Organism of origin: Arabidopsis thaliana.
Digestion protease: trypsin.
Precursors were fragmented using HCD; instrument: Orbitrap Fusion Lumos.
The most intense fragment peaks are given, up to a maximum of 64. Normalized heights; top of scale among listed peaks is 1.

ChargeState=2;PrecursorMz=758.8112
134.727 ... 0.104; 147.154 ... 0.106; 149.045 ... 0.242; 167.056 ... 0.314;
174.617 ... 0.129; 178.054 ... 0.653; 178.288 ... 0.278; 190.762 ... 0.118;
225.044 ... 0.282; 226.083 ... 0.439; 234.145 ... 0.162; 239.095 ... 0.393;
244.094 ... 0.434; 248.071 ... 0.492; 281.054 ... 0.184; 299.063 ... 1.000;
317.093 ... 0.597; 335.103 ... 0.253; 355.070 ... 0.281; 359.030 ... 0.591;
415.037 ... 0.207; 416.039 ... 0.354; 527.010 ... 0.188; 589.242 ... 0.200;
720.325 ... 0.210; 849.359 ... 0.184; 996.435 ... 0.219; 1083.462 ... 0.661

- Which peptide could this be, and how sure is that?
  1. SC[+57.0215]SVSFENQDESK [0.99]

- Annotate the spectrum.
  y(2) at 234.145 | y(6) at 720.325 | y(7) at 849.359 | y(8) at 996.435 | y(9) at 1083.462 | b(2) at 248.071 | b(3) at 335.103 | y(5)-NH3 at 589.242 | b(3)-H2O at 317.093